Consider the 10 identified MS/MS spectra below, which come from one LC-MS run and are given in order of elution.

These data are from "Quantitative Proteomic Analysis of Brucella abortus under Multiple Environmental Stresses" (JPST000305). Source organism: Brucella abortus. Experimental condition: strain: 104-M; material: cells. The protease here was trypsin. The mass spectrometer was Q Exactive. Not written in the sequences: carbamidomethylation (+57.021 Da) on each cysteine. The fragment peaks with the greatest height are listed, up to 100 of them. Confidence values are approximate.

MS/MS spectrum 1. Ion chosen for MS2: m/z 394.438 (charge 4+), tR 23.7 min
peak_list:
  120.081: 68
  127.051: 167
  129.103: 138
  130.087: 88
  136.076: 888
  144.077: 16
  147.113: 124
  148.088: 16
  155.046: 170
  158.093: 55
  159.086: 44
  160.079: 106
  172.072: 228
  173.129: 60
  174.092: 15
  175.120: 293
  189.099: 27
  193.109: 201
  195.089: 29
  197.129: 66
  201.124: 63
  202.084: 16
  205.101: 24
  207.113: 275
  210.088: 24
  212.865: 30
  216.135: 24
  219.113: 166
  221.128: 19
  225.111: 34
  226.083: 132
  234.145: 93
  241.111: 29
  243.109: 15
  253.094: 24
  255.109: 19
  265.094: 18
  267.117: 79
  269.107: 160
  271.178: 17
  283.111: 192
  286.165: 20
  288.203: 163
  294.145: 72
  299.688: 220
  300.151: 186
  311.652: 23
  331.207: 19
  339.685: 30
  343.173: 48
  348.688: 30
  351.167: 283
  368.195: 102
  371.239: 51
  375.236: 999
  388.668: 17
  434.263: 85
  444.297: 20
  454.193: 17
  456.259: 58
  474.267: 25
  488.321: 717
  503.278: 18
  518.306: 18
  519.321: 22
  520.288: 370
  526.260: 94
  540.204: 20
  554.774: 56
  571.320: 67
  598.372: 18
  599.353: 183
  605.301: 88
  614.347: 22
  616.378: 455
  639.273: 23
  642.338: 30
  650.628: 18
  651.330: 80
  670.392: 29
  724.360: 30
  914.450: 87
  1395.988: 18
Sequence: AYMTGHDEVHSLSK - confident
Annotation: y1+ 147.113, y2+ 234.145, y4+ 434.263, y5+ 571.320, y5++ 286.165, y6+ 670.392, y8+ 914.450, y9++ 526.260, y10++ 554.774, y11++ 605.301, y1-H2O+ 129.103, y1-NH3+ 130.087, y2-H2O+ 216.135, a2+ 207.113, imm(Y) 136.076

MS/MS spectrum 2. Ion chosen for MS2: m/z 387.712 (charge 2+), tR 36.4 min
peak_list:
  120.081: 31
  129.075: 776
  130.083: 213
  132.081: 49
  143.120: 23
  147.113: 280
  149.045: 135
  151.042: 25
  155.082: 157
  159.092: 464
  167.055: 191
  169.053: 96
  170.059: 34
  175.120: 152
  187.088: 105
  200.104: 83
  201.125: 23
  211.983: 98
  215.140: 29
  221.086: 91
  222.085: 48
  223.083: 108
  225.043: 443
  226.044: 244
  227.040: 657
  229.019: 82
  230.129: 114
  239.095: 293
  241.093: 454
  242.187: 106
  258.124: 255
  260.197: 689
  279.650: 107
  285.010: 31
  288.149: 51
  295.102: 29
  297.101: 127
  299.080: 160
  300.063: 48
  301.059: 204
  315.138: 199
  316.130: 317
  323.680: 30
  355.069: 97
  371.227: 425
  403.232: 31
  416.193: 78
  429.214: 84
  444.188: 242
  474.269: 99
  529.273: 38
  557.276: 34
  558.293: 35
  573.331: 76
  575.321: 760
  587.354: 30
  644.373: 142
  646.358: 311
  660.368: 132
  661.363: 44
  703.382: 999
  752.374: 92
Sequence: AGAWELK - confident
Annotation: y1+ 147.113, y2+ 260.197, y4+ 575.321, y5+ 646.358, y5++ 323.680, y6+ 703.382, b3+ 200.104, y2-H2O+ 242.187, y3-H2O+ 371.227, y4-NH3+ 558.293, y4-NH3++ 279.650, int(WEL) 429.214, int(GAWE) 444.188, imm(W) 159.092

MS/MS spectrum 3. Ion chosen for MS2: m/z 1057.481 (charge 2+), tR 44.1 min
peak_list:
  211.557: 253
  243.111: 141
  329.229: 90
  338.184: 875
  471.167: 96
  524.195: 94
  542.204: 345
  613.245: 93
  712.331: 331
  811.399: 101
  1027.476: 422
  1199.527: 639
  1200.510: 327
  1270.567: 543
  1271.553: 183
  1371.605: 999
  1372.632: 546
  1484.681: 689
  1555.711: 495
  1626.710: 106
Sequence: GGMAGNAALTAGDSEVSATDYR - fairly confident
Annotation: y2+ 338.184, y6+ 712.331, y7+ 811.399, y9+ 1027.476, y11+ 1199.527, y12+ 1270.567, y13+ 1371.605, y14+ 1484.681, y15+ 1555.711, b6-NH3+ 471.167, b7-NH3+ 542.204, b8-NH3+ 613.245, int(AGN) 243.111

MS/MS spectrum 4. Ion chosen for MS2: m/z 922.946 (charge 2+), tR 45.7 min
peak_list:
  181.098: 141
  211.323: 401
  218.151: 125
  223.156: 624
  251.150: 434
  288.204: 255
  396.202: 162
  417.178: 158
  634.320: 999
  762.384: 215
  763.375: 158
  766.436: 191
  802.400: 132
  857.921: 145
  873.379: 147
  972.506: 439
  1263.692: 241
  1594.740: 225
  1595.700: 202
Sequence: HLYTDENPIGAPGFDAK - fairly confident
Annotation: y2+ 218.151, y6+ 634.320, y8+ 762.384, y10+ 972.506, y15+ 1594.740, b2+ 251.150, b7+ 873.379, b3-H2O+ 396.202, a2+ 223.156, int(PGFD) 417.178

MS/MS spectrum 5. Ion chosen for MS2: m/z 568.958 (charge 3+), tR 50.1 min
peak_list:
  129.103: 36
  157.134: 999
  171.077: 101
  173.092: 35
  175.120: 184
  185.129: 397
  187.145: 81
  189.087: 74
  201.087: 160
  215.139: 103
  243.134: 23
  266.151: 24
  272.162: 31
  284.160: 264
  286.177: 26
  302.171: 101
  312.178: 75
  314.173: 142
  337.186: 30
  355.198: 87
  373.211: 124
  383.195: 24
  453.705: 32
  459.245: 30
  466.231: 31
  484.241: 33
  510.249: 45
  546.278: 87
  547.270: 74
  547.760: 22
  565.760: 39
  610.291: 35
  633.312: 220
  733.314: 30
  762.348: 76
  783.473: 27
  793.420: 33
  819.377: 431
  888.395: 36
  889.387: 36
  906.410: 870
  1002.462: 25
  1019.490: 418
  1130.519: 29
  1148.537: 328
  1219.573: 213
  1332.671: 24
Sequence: AISTLAELSGESSFHR - confident
Annotation: y1+ 175.120, y2+ 312.178, y3+ 459.245, y4+ 546.278, y5+ 633.312, y6+ 762.348, y7+ 819.377, y8+ 906.410, y8++ 453.705, y9+ 1019.490, y9++ 510.249, y10+ 1148.537, y11+ 1219.573, y11++ 610.291, b2+ 185.129, b3+ 272.162, b4+ 373.211, y8-H2O+ 888.395, y8-NH3+ 889.387, y9-NH3+ 1002.462, y10-H2O+ 1130.519, b4-H2O+ 355.198, a2+ 157.134, int(ST-H2O) 171.077, int(AE-CO) 173.092, int(TL-CO) 187.145, int(ST) 189.087, int(AE) 201.087, int(TL) 215.139, int(EL) 243.134, int(IST-H2O) 284.160, int(TLA) 286.177, int(IST) 302.171, int(LAE) 314.173

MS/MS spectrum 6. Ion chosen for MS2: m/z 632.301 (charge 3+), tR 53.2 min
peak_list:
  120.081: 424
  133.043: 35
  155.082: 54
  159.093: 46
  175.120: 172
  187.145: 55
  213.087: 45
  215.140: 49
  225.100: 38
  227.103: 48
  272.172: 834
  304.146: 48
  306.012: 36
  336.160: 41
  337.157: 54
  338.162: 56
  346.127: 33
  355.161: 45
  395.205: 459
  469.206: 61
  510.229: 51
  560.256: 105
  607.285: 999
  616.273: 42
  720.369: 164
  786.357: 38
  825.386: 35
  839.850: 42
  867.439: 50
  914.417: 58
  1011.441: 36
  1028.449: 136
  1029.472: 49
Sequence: ITTEDPEQNFIPDYGR - confident
Annotation: y1+ 175.120, y3+ 395.205, y4+ 510.229, y5+ 607.285, y5++ 304.146, y6+ 720.369, y7+ 867.439, b2+ 215.140, b5+ 560.256, b7+ 786.357, b8+ 914.417, b9+ 1028.449, b9-NH3+ 1011.441, a2+ 187.145, int(DP) 213.087, int(PE) 227.103, int(TED) 346.127, int(PEQ) 355.161, int(PEQN) 469.206, int(PEQNF) 616.273, imm(F) 120.081

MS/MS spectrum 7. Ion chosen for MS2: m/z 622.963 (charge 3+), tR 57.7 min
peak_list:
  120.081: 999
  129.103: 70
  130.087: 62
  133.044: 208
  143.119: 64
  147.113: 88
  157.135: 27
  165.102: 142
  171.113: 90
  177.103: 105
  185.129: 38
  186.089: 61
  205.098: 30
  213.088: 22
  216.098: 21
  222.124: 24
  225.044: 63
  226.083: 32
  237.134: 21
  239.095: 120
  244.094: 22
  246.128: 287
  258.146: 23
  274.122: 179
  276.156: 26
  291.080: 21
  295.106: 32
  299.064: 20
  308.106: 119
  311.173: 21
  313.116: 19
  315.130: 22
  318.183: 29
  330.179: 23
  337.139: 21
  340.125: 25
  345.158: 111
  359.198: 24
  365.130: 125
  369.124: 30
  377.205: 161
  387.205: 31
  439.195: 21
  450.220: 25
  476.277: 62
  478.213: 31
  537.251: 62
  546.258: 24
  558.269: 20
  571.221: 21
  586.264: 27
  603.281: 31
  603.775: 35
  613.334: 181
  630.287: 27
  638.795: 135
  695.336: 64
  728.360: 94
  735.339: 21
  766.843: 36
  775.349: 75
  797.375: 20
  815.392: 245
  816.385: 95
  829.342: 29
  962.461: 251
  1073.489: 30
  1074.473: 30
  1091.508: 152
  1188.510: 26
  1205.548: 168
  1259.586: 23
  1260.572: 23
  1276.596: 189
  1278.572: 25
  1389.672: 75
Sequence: LGFCLANEFSDHVTEK - confident
Annotation: y1+ 147.113, y2+ 276.156, y3+ 377.205, y4+ 476.277, y5+ 613.334, y6+ 728.360, y7+ 815.392, y8+ 962.461, y9+ 1091.508, y9++ 546.258, y10+ 1205.548, y10++ 603.281, y11+ 1276.596, y11++ 638.795, y12+ 1389.672, y12++ 695.336, y13++ 775.349, b2+ 171.113, b3+ 318.183, b4+ 478.213, y1-H2O+ 129.103, y1-NH3+ 130.087, y2-H2O+ 258.146, y3-H2O+ 359.198, y7-H2O+ 797.375, y9-H2O+ 1073.489, y9-NH3+ 1074.473, y9-H2O++ 537.251, y10-NH3+ 1188.510, y11-NH3++ 630.287, y13-NH3++ 766.843, a2+ 143.119, a4+ 450.220, int(LA-CO) 157.135, int(GF-CO) 177.103, int(LA) 185.129, int(AN) 186.089, int(GF) 205.098, int(NE-CO) 216.098, int(NE-H2O) 226.083, int(HV) 237.134, int(NE) 244.094, int(CL-CO) 246.128, int(CL) 274.122, int(FC) 308.106, int(ANE) 315.130, int(SDH) 340.125, int(CLA) 345.158, int(GFC) 365.130, int(SDHV) 439.195, imm(F) 120.081, imm(C(cam)) 133.044

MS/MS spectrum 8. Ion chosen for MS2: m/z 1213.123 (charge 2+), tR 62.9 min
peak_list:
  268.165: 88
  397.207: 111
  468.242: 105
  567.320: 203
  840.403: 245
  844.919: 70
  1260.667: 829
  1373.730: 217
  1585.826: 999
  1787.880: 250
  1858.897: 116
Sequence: APAVEVASDPDIPAGTEMVSLTVR - fairly confident
Annotation: y12+ 1260.667, y13+ 1373.730, y15+ 1585.826, y17+ 1787.880, y18+ 1858.897, b5+ 468.242, b6+ 567.320, b9+ 840.403, int(PAV) 268.165, int(PAVE) 397.207

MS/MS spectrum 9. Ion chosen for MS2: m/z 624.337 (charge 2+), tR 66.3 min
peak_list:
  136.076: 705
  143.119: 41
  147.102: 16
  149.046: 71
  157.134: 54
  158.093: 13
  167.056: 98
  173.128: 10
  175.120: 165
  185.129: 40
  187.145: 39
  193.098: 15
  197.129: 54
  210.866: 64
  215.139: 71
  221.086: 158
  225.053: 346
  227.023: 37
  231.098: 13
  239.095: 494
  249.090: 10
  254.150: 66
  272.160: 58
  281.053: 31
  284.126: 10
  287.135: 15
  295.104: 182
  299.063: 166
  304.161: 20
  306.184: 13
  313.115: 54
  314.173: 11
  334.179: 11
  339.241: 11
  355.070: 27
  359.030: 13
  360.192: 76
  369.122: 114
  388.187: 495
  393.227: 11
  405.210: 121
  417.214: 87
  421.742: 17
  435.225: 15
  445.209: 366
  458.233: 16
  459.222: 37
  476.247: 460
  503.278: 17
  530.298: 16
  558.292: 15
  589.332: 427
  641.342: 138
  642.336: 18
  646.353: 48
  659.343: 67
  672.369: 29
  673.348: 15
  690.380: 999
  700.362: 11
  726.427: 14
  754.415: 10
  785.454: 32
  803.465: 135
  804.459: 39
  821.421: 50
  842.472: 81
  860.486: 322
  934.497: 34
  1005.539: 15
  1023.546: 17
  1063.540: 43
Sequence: [Gln->pyro-Glu]-QLYGLTIATER - confident
Annotation: y1+ 175.120, y2+ 304.161, y3+ 405.210, y4+ 476.247, y5+ 589.332, y6+ 690.380, y7+ 803.465, y8+ 860.486, y9+ 1023.546, b3+ 388.187, b4+ 445.209, b5+ 558.292, b6+ 659.343, y1-NH3+ 158.093, y2-NH3+ 287.135, y4-H2O+ 458.233, y4-NH3+ 459.222, y6-H2O+ 672.369, y6-NH3+ 673.348, y7-H2O+ 785.454, y7-H2O++ 393.227, y8-H2O+ 842.472, y8-H2O++ 421.742, y9-H2O+ 1005.539, y9-H2O++ 503.278, b7-H2O+ 754.415, a2+ 197.129, a3+ 360.192, a4+ 417.214, a5+ 530.298, int(IA-CO) 157.134, int(IA) 185.129, int(LT-CO) 187.145, int(LT) 215.139, int(TE) 231.098, int(GLT-H2O) 254.150, int(GLT) 272.160, int(LYG) 334.179, int(YGLT) 435.225, imm(Y) 136.076

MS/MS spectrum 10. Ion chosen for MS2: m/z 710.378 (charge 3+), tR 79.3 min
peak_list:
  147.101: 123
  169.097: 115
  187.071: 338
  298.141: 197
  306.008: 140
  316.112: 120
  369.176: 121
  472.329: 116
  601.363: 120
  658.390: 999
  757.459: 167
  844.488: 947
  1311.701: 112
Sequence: GEEFIELPAEAVSVGELIAR - fairly confident
Annotation: y4+ 472.329, y5+ 601.363, y6+ 658.390, y7+ 757.459, y8+ 844.488, y13+ 1311.701, b2+ 187.071, b3+ 316.112, int(PA) 169.097, int(PAE) 298.141, int(PAEA) 369.176